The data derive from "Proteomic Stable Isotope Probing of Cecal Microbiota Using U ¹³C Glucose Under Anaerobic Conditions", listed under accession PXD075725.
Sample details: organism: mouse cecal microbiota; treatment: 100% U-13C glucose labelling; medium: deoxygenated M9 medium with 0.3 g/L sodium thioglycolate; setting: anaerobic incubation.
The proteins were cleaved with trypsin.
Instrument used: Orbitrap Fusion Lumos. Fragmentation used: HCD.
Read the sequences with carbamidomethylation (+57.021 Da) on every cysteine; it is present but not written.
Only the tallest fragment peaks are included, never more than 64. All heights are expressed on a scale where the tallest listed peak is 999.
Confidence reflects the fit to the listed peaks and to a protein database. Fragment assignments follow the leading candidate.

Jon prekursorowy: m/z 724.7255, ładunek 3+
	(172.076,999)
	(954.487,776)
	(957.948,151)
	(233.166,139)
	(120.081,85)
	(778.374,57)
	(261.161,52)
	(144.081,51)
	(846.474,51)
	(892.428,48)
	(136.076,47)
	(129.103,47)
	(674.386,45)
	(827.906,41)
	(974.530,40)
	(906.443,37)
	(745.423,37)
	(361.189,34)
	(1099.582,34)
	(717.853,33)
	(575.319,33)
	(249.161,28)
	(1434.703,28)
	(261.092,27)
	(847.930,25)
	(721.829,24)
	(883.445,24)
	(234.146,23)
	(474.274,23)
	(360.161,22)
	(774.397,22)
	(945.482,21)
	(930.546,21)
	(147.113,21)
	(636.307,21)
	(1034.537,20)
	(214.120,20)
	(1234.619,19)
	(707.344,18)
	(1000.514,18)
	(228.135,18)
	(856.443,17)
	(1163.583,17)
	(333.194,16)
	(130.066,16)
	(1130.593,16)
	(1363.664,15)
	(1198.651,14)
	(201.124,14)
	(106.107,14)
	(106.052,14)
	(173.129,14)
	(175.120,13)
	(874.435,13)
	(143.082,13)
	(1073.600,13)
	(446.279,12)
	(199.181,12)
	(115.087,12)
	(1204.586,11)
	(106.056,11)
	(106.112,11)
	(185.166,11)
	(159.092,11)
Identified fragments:
y(1) 175.120
y(5) 575.319
y(6) 674.386
y(7) 745.423
y(8) 846.474
y(9) 974.530
b(10) 1000.514
y(10) 1073.600
b(11) 1099.582
b(12) 1198.651
Suggested sequence: TKLGNNEVSGVVQTAVSEALR, 90%
Modified residues: none
Formula: C91H158N28O33
Mass error: +0.0 ppm
Matched intensity: 8%
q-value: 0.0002
Neutral mass: 2171.155 Da